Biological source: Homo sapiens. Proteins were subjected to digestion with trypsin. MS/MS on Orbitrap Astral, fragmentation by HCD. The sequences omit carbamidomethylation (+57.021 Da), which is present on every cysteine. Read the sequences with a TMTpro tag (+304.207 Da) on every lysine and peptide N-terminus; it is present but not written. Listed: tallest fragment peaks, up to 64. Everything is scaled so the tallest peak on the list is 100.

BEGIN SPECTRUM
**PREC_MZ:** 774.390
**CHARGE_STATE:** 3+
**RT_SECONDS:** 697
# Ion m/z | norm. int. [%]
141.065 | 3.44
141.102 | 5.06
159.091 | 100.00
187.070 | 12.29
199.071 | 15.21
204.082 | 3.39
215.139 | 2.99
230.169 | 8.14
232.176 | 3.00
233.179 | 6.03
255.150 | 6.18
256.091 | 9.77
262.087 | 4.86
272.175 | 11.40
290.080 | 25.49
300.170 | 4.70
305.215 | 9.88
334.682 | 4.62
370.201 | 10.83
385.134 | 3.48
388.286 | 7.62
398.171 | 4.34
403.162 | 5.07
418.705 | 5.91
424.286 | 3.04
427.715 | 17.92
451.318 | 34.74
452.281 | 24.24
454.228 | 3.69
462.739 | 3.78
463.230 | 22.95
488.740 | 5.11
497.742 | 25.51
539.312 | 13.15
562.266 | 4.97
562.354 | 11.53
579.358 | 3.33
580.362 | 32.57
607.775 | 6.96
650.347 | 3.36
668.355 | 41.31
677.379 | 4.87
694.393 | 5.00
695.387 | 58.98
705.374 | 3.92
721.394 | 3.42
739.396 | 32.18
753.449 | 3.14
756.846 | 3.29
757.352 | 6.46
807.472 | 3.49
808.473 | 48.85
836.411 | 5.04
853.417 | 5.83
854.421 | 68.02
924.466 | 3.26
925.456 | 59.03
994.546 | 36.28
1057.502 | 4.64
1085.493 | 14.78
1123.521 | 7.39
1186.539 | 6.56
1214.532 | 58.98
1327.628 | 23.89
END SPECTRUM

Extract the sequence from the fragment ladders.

The precursor sits at m/z 774.390 with charge 3+, so the neutral mass is 2320.148 Da.

The y series is read from the C-terminus and starts from water plus a proton (19.018):
y1 451.318: +432.300 = K(+304.21)
y2 580.362: +129.044 = E
y3 695.387: +115.025 = D
y4 808.473: +113.086 = L/I
y5 994.546: +186.073 = W
Gap between the last y ion and the whole peptide (MH+): 1326.61 = a gap of unknown composition

The b-ion series, read from the N-terminus, with a start of 1.007 (one proton):
b1 452.281: +451.274 = F with the terminal +304.21
b2 539.312: +87.031 = S
b3 668.355: +129.043 = E
b4 739.396: +71.041 = A
b5 854.421: +115.025 = D
b6 925.456: +71.035 = A
b7 1085.493: +160.037 = C(+57.02)
b8 1214.532: +129.039 = E
b9 1327.628: +113.096 = L/I

Peptide: FSEADACELWIDEK | calculated mass: 2320.154 Da. Telling L from I takes more than these masses.

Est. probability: 99%
What each peak is: imm W (159.091), internal AD (187.070), internal CE-CO (262.087), internal LW-CO (272.175), internal CE (290.080), internal LW (300.170), whole tag (305.215), internal CEL (403.162), a1 (424.286), y1 (451.318), b1 (452.281), b2 (539.312), y2-H2O (562.354), y2 (580.362), b3-H2O (650.347), b3 (668.355), y3-H2O (677.379), y3 (695.387), b4-H2O (721.394), b4 (739.396), y4 (808.473), b5-H2O (836.411), b5 (854.421), b6 (925.456), y5 (994.546), b7 (1085.493), a8 (1186.539), b8 (1214.532), b9 (1327.628)